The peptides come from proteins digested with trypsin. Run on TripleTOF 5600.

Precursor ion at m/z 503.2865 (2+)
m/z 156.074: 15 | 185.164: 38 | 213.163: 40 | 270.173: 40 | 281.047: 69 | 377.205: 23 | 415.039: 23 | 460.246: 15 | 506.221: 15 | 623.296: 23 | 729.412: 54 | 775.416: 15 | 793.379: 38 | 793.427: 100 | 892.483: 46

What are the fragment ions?
377.205 y3 +TEK, 623.296 y5 +VM(ox), 793.427 y7 +GL, 892.483 y8 +V, 213.163 b2 +LV, 506.221 y4-H2O, 775.416 y7-H2O, 185.164 a2

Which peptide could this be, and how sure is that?
LVGLVM(ox)TEK
P(correct): 99%

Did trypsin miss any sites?
No.

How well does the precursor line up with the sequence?
The calculated m/z is 503.2861, so the error is +0.8 ppm.

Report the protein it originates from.
Aminomethyltransferase (gcvT, Q8XD32, Escherichia coli), residues 281 to 289.

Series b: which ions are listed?
b2.